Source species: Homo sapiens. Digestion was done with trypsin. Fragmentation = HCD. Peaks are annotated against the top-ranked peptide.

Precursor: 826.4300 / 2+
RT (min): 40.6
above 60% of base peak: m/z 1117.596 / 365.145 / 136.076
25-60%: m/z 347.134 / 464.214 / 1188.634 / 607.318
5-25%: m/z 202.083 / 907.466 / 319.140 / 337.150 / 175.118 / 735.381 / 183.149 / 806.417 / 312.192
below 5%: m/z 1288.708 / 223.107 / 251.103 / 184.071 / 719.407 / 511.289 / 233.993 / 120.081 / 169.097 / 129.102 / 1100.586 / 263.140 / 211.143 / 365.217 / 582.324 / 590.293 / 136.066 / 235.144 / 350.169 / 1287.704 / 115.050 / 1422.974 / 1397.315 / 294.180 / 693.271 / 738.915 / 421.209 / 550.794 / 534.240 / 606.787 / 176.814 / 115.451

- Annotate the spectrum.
  175.118: y1, 607.318: y5, 735.381: y6, 806.417: y7, 907.466: y8, 1117.596: y10, 1188.634: y11, 1287.704: y12, 115.050: b1, 202.083: b2, 365.145: b3, 464.214: b4, 590.293: y5-NH3, 1100.586: y10-NH3, 550.794: y10-NH3++, 184.071: b2-H2O, 347.134: b3-H2O, 337.150: a3, 169.097: AP internal, 183.149: PL-CO internal, 211.143: PL internal, 223.107: SY-CO internal, 235.144: YV-CO internal, 251.103: SY internal, 263.140: YV internal, 294.180: PLT-H2O internal, 312.192: PLT internal, 350.169: SYV internal, 421.209: SYVA internal, 511.289: PLTAQ internal, 136.076: Y immonium

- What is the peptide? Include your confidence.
  [Carbamyl]-ASYVAPLTAQPATYR (very strong, 99%)

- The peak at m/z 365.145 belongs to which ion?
  Assignment for m/z 365.145: b3, i.e. the first 3 residues (ASY), charge 1+.

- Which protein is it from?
  RNA-binding protein 14 (RBM14, Q96PK6), residues 224 to 238.

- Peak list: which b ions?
  b1, b2, b3 and b4.

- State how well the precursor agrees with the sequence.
  We calculate m/z 826.4256, so the error is +5.4 ppm.